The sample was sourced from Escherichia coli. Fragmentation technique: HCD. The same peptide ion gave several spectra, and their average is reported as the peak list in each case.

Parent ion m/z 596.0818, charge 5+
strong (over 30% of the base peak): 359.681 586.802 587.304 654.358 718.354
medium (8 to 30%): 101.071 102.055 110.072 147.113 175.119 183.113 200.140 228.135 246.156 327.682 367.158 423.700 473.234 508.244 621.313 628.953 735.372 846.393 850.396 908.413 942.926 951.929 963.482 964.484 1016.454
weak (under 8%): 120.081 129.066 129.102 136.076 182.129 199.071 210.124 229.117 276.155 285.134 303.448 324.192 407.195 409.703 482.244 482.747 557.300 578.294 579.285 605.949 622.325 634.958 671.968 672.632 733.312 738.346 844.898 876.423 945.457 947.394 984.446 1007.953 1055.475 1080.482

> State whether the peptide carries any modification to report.
Affirmative: oxidation on M1, oxidation on M9 and oxidation on M21.

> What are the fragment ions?
- y(1), 175.119
- y(6), 718.354
- y(6)++, 359.681
- y(16)++, 942.926
- y(16)+++, 628.953
- b(5), 733.312
- b(5)++, 367.158
- b(6), 846.393
- b(6)++, 423.700
- b(7), 945.457
- b(7)++, 473.234
- b(11)++, 738.346
- b(14)++, 908.413
- b(14)+++, 605.949
- b(15)++, 951.929
- b(15)+++, 634.958
- b(16)++, 1016.454
- b(17)++, 1080.482
- y(5)-CH4SO, 557.300
- y(6)-CH4SO, 654.358
- y(6)-CH4SO++, 327.682
- b(16)-NH3++, 1007.953
- imm(Q), 101.071
- imm(E), 102.055
- imm(H), 110.072
- imm(F), 120.081
- imm(Y), 136.076

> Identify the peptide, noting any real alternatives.
M[Oxidation]RHYEIVFM[Oxidation]VHPDQSEQVPGM[Oxidation]IER, probability 99%

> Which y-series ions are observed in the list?
y1, y6 and y16.